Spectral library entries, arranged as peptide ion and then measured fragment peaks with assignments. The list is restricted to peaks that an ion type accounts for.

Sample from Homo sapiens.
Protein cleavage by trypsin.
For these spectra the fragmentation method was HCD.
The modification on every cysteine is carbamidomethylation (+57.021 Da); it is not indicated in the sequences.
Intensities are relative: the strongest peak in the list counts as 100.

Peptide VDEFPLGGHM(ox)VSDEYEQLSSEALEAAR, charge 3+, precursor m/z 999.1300
211.1446 5 int(PL)
215.1020 32 b2
215.1373 4 int(LE-CO)
217.0815 5 int(SE)
240.0981 5 int(EQ-H2O)
243.1351 3 int(LE)
245.0758 17 int(DE)
245.1263 3 int(FP)
246.1562 3 y2
258.1086 5 int(EQ)
293.1128 11 int(EY)
316.1505 4 a3
317.1917 17 y3
344.1443 32 b3
392.1457 11 int(DEF)
446.2349 12 y4
491.2173 12 b4
559.3159 17 y5
630.3558 28 y6
759.3976 14 y7
846.4299 44 y8
933.4641 100 y9
1046.5455 34 y10
1157.5759 6 y11-NH3
1174.6034 18 y11
1303.6415 12 y12
Confidence: confident, 99%

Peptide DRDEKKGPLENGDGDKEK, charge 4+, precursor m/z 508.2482
129.1024 59 y1-H2O
130.0864 12 y1-NH3
147.1129 14 y1
155.0815 13 int(GP)
173.0562 5 int(GD)
194.1159 6 y3-NH3++
202.6290 9 y3++
255.1093 6 b2-NH3
258.1450 11 y2-H2O
272.1352 9 b2
276.1554 10 y2
288.6530 66 y5++
346.1662 11 y6++
374.6770 18 y7++
377.6930 7 b6-H2O++
386.2421 5 y3-H2O
386.7010 37 b6++
387.1614 55 b3
390.2037 9 b10+++
397.2094 5 int(GPLE)
401.1943 7 y11+++
404.2510 17 y3
415.2137 14 b7++
428.2184 10 b11+++
430.1937 9 int(GDKE)
431.6982 14 y8++
447.2289 6 b12+++
462.9011 5 y13+++
479.4935 7 y17++++
479.7453 6 y17++++ iso1
485.5674 16 b13+++
488.2088 7 a4
503.7481 42 prec-H2O++++
503.9954 100 prec-NH3++++
504.2452 69 prec-NH3++++ iso1
505.5995 10 y14+++
516.2048 31 b4
519.2806 11 y4
520.2805 30 b9++
529.2752 4 int(RDEK)
548.6157 7 y15+++
558.2882 6 y5-H2O
575.7969 5 b10-H2O++
576.2990 66 y5
584.8019 48 b10++
601.2856 12 y11++
620.7933 8 y12-H2O++
621.2877 12 y12-NH3++
628.6293 14 b17+++
629.7997 26 y12++
633.3109 5 b11-NH3++
641.8234 21 b11++
644.2997 39 b5
661.3243 5 b12-H2O++
661.8226 8 b12-NH3++
670.3325 17 b12++
673.3160 5 y6-H2O
691.3254 26 y6
693.8464 8 y13++
719.3347 15 b13-NH3++
727.8477 31 b13++
730.3396 7 y7-H2O
748.3472 35 y7
756.3583 5 b14++
772.3953 12 b6
805.3626 7 b15-NH3++
813.8730 11 b15++
814.3726 12 b15++ iso1
829.4177 5 b7
845.3682 9 y8-NH3
862.3895 20 y8
991.4330 6 y9
Confidence: confident, 99%